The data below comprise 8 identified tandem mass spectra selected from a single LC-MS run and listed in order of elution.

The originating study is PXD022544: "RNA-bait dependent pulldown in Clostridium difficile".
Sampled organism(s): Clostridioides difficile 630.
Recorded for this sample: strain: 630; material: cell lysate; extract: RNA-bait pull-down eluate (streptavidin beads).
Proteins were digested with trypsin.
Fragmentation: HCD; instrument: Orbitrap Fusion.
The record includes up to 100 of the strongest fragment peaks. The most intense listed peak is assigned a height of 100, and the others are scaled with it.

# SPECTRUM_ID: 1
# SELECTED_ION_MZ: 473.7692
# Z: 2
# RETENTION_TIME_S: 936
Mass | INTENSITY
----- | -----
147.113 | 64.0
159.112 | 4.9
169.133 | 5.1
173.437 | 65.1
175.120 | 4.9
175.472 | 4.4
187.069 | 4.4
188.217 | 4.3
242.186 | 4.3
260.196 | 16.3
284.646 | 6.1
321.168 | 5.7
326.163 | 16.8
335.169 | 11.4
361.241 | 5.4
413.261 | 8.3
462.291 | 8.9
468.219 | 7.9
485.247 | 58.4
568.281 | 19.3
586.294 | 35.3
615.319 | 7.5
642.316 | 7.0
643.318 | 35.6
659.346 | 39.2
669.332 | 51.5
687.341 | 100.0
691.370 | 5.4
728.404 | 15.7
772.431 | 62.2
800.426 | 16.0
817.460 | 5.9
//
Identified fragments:
- y(1), 147.113
- y(2), 260.196
- y(3), 361.241
- y(4), 462.291
- b(5), 485.247
- b(6), 586.294
- b(7), 687.341
- b(8), 800.426
- y(2)-H2O, 242.186
- b(5)-NH3, 468.219
- b(6)-H2O, 568.281
- b(6)-H2O^2, 284.646
- b(7)-H2O, 669.332
- b(7)-H2O^2, 335.169
- a(7), 659.346
- a(8), 772.431
Best match: RVGGDTTIK (confident, 99%)
Explained intensity: 72%
From protein: Transcriptional regulator, sigma-54-dependent (prdR, Q17ZY8)

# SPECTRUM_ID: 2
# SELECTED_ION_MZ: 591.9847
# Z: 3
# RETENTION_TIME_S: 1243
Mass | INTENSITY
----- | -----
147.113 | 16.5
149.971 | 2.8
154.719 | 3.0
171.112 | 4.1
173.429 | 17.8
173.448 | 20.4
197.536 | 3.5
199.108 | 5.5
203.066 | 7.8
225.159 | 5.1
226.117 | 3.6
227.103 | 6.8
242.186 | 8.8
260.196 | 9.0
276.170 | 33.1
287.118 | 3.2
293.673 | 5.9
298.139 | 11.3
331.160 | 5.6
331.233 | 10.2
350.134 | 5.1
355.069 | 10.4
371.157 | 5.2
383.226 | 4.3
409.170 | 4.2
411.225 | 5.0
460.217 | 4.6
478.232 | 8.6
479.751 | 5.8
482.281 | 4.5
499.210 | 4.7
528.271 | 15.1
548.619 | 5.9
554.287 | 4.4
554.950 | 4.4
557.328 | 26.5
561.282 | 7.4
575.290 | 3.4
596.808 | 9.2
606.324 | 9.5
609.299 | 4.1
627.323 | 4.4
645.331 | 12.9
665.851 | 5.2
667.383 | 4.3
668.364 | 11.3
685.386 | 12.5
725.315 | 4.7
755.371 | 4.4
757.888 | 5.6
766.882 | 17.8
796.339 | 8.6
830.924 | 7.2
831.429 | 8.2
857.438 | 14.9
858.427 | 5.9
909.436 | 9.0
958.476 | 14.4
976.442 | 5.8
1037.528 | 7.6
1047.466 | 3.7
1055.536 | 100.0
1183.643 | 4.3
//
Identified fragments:
- y(1), 147.113
- y(2), 260.196
- y(3), 331.233
- y(5), 557.328
- y(6), 685.386
- y(8), 857.438
- y(9), 958.476
- y(9)^2, 479.751
- y(10), 1055.536
- y(10)^2, 528.271
- y(11), 1183.643
- y(12)^2, 665.851
- y(14)^2, 766.882
- y(15)^2, 830.924
- y(15)^3, 554.287
- b(2), 242.186
- y(6)-H2O, 667.383
- y(6)-NH3, 668.364
- y(10)-H2O, 1037.528
- b(2)-NH3, 225.159
- int. PT-CO, 171.112
- int. PT, 199.108
- int. SD, 203.066
- int. QP, 226.117
- int. PE, 227.103
- int. FK, 276.170
- int. PEA, 298.139
- int. KSD, 331.160
- int. SDF, 350.134
- int. PTGD, 371.157
- int. PEAI, 411.225
- int. KSDF, 478.232
- int. PTGDQ, 499.210
- y(15)^2 isotope, 831.429
Best match: IKSDFKPTGDQPEAIK (confident, 99%)
Explained intensity: 68%
From protein: UvrABC system protein B (uvrB, Q180R0)

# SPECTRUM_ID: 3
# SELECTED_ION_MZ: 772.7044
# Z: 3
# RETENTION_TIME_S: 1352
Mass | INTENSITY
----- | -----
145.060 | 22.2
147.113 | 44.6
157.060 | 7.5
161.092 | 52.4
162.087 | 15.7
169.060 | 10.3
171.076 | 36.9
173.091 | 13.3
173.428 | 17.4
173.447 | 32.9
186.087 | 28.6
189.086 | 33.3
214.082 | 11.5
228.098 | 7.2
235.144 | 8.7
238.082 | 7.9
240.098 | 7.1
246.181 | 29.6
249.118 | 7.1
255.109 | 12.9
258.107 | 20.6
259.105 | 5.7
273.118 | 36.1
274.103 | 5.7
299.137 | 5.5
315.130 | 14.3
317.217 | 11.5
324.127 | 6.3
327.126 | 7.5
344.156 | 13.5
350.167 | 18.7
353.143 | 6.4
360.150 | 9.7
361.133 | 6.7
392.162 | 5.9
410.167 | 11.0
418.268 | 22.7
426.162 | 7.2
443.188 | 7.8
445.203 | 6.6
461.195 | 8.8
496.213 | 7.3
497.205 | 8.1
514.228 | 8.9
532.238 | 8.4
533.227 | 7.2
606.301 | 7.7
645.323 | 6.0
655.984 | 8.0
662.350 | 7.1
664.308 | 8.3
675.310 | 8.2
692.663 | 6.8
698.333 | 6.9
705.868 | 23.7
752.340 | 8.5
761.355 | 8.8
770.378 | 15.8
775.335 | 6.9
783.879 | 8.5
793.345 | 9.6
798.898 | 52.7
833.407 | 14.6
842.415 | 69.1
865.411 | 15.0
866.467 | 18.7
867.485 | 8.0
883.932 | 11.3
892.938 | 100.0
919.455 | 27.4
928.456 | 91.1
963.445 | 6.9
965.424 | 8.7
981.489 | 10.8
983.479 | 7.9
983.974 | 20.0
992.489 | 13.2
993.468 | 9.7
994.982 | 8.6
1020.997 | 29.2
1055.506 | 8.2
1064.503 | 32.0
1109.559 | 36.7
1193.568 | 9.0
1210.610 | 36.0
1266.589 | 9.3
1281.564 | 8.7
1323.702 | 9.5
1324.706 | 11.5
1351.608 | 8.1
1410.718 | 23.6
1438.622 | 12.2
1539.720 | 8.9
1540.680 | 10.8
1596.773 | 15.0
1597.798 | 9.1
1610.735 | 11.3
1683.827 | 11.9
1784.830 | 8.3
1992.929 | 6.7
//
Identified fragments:
- y(1), 147.113
- y(2), 246.181
- y(3), 317.217
- y(4), 418.268
- y(7), 866.467
- y(8), 981.489
- y(10), 1109.559
- y(11), 1210.610
- y(12), 1323.702
- y(12)^2, 662.350
- y(13), 1410.718
- y(13)^2, 705.868
- y(14)^2, 770.378
- y(15), 1596.773
- y(15)^2, 798.898
- y(16), 1683.827
- y(16)^2, 842.415
- y(17)^2, 892.938
- y(18)^2, 928.456
- y(19)^2, 992.489
- y(20)^2, 1020.997
- y(21)^2, 1064.503
- b(2), 189.086
- b(5), 461.195
- b(6), 532.238
- y(11)-NH3, 1193.568
- y(16)-H2O^2, 833.407
- y(17)-H2O^2, 883.932
- y(18)-H2O^2, 919.455
- y(19)-H2O^2, 983.479
- y(19)-NH3^2, 983.974
- y(21)-H2O^2, 1055.506
- b(2)-H2O, 171.076
- b(3)-H2O, 258.107
- b(4)-H2O, 315.130
- b(5)-H2O, 443.188
- b(6)-H2O, 514.228
- a(2), 161.092
- int. SG, 145.060
- int. AT, 173.091
- int. GQ, 186.087
- int. SGQ-H2O, 255.109
- int. SGQ, 273.118
- int. SGE, 274.103
- int. SGQA, 344.156
- int. SSGQ, 360.150
- int. SGES, 361.133
- y(12) isotope, 1324.706
Best match: TSSGQATSGESLTGADRYETAVK (confident, 99%)
Explained intensity: 71%
From protein: Cell surface protein cwp84 (cwp84, Q183M1)

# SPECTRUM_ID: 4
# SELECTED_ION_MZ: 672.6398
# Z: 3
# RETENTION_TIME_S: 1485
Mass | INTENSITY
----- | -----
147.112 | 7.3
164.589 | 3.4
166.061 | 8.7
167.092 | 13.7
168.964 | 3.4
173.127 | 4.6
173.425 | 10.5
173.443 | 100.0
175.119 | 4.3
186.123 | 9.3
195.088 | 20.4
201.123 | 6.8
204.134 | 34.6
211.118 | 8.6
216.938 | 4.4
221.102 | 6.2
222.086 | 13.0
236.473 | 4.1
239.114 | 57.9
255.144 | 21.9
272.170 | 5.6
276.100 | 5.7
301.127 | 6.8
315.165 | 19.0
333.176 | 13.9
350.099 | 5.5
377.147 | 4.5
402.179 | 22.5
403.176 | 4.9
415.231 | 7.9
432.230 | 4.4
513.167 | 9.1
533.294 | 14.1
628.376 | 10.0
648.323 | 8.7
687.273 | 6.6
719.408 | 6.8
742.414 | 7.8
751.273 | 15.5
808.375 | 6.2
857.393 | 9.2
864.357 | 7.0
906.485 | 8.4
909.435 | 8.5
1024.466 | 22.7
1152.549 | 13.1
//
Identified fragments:
- y(1), 147.112
- y(2), 204.134
- y(3), 333.176
- y(3)^2, 167.092
- y(5), 533.294
- y(6), 648.323
- y(8), 909.435
- y(9), 1024.466
- y(10), 1152.549
- b(2), 239.114
- b(3), 402.179
- b(6), 751.273
- b(7), 864.357
- y(2)-H2O, 186.123
- y(3)-H2O, 315.165
- b(2)-H2O, 221.102
- b(6)-CH4SO, 687.273
- a(2), 211.118
- int. SL-CO, 173.127
- int. SL, 201.123
- int. SM(ox)D, 350.099
- int. DNF, 377.147
- int. YSM(ox)D, 513.167
Best match: THYSM(ox)DIKDNFDSLEGK (confident, 99%)
Explained intensity: 54%
From protein: Lysine--tRNA ligase (lysS, Q181F2)

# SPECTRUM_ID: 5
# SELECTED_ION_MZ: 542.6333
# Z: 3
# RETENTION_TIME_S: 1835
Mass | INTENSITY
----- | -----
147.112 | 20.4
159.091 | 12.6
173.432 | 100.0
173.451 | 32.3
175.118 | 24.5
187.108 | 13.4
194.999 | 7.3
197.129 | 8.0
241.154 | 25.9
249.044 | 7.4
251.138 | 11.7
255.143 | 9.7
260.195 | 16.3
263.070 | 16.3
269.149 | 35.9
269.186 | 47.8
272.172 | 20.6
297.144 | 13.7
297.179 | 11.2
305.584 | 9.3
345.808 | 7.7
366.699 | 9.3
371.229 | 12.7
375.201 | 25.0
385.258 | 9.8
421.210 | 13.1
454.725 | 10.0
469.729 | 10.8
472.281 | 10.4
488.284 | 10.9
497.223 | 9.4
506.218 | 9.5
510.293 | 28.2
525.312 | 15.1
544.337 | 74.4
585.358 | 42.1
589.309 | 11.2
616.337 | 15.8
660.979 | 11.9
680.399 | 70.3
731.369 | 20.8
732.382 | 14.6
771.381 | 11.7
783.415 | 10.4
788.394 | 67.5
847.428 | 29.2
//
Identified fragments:
- y(1), 147.112
- y(2), 260.195
- y(4), 510.293
- y(6), 680.399
- b(3), 371.229
- b(4), 472.281
- b(5), 585.358
- b(6), 732.382
- b(6)^2, 366.699
- b(7), 847.428
- int. GLSY, 421.210
Best match: KLETLM(ox)DVGLSYIK (confident, 99%)
Explained intensity: 27%
From protein: UvrABC system protein A (uvrA, Q180Q9)

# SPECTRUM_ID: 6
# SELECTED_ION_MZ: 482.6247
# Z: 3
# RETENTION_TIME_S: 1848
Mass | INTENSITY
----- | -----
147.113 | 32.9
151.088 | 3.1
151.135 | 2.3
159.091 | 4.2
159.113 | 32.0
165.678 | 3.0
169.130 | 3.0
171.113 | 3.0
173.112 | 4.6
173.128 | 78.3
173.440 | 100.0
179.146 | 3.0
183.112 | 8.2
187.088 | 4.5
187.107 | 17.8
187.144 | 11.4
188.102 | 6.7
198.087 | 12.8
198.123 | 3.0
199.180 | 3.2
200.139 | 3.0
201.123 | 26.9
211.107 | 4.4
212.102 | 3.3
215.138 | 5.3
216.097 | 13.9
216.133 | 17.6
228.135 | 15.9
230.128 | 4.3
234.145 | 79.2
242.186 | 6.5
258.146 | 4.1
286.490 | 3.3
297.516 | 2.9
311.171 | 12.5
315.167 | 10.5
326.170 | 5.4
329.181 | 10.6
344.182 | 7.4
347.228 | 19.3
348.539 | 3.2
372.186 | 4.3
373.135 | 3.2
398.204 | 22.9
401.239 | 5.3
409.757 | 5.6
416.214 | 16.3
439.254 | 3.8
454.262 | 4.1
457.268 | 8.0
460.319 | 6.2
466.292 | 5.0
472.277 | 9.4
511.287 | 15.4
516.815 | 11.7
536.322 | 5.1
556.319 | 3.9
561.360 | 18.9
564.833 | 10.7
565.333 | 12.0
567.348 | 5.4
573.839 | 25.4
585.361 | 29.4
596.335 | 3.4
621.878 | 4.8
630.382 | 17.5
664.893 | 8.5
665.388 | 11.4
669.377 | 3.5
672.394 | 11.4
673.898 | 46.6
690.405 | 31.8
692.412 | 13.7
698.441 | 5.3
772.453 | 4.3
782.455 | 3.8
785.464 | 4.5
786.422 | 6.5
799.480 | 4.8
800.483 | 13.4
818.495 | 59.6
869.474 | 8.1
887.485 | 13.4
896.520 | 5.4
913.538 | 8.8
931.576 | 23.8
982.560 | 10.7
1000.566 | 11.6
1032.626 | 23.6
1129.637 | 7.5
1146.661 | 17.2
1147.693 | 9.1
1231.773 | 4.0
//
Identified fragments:
- y(1), 147.113
- y(2), 234.145
- y(3), 347.228
- y(5), 561.360
- y(6), 690.405
- y(7), 818.495
- y(7)^2, 409.757
- y(8), 931.576
- y(8)^2, 466.292
- y(9), 1032.626
- y(9)^2, 516.815
- y(10), 1146.661
- y(10)^2, 573.839
- y(11)^2, 630.382
- y(12)^2, 673.898
- b(2), 187.107
- y(2)-H2O, 216.133
- y(6)-H2O, 672.394
- y(7)-H2O, 800.483
- y(7)-NH3^2, 401.239
- y(10)-NH3, 1129.637
- y(10)-H2O^2, 564.833
- y(10)-NH3^2, 565.333
- y(12)-H2O^2, 664.893
- y(12)-NH3^2, 665.388
- a(2), 159.113
- int. SL-CO, 173.128
- int. SL-H2O, 183.112
- int. TI-CO, 187.144
- int. NT-CO, 188.102
- int. NT-H2O, 198.087
- int. LN-CO, 200.139
- int. SL, 201.123
- int. TI, 215.138
- int. NT, 216.097
- int. LN, 228.135
- int. IK, 242.186
- int. KE, 258.146
- int. LNT-H2O, 311.171
- int. SLN, 315.167
- int. ETL-H2O, 326.170
- int. LNT, 329.181
- int. ETL, 344.182
- int. SLNT, 416.214
- int. ETLL, 457.268
- int. TIKE, 472.277
Best match: VSLNTIKETLLSK (confident, 99%)
Explained intensity: 68%
From protein: Methionine synthase (CD630_35960, Q181J6)

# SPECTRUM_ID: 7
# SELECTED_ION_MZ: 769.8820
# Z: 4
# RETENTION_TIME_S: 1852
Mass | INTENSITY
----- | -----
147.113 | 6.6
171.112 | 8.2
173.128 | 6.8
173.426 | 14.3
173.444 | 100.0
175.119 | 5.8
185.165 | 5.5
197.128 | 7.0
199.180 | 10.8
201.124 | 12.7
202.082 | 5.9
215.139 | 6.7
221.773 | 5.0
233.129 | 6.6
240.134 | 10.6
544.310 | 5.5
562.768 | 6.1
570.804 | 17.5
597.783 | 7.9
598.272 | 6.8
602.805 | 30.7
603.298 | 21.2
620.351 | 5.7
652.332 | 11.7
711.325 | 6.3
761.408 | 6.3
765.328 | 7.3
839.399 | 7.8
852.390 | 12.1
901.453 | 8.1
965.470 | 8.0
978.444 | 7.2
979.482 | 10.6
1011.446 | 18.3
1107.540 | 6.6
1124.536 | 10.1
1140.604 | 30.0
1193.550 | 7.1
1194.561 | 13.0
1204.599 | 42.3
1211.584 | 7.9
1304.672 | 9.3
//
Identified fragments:
- y(1), 175.119
- y(7), 852.390
- y(8), 965.470
- y(10), 1107.540
- y(11), 1204.599
- y(11)^2, 602.805
- y(12)^2, 652.332
- b(7), 839.399
- b(9), 1011.446
- b(10), 1124.536
- b(10)^2, 562.768
- b(11), 1211.584
- y(11)-CH4SO, 1140.604
- y(11)-CH4SO^2, 570.804
- b(11)-H2O, 1193.550
- b(11)-NH3, 1194.561
- b(11)-NH3^2, 597.783
- int. PAA, 240.134
Best match: LPYEHAQDGISNTFSIVPAALGKDM(ox)TER (fairly confident, 90%)
Explained intensity: 47%
From protein: Formate acetyltransferase (plfB, Q189V5)

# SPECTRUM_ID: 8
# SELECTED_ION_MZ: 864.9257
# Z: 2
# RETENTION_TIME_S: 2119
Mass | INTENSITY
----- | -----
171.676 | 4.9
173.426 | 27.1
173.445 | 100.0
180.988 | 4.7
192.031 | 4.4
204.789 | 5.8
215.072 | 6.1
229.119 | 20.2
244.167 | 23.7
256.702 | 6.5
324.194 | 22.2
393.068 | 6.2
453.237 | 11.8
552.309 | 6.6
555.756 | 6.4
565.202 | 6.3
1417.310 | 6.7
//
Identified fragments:
- y(2), 244.167
- b(3), 324.194
- b(4), 453.237
- b(5), 552.309
Best match: (pyro)-QIVEVANALNDGYDPK (fairly confident, 90%)
Explained intensity: 24%
From protein: Iron-sulfur protein (CD630_09980, Q18AK0)